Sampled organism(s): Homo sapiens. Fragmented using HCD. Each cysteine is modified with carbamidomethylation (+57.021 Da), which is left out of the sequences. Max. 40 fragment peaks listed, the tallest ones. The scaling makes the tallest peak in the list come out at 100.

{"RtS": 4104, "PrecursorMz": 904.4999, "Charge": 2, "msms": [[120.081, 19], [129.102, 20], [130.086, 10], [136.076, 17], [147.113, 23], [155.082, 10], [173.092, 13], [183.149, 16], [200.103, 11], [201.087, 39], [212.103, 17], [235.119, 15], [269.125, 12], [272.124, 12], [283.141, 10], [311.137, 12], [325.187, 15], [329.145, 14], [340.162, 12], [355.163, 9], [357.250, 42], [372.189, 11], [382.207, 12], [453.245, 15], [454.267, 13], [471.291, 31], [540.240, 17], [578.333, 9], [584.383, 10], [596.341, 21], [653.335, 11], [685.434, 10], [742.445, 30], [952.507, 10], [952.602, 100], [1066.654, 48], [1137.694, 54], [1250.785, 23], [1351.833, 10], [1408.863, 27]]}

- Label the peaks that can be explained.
  y1-H2O 129.102 | y1-NH3 130.086 | y1 147.113 | a2 173.092 | internal AGA 200.103 | b2 201.087 | b3 272.124 | internal ANP 283.141 | b4-H2O 311.137 | internal NPL 325.187 | b4 329.145 | y3 357.250 | internal NPLG 382.207 | y4-NH3 454.267 | y4 471.291 | b7-H2O 540.240 | internal PLGTLN 596.341 | y7 742.445

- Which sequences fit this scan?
  AEAGAGTLANPLGTLNPLK (very high)

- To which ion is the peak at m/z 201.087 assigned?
  Ion: b2. m/z: 201.087. Corresponds to the first 2 residues (AE), charge 1+.

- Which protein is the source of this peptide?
  Secretoglobin family 3A member 1 (SCGB3A1, Q96QR1), residues 40 to 58.

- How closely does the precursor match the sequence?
  The theoretical m/z is 904.4993, which gives an error of +0.7 ppm.

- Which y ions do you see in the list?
  y1, y3, y4 and y7.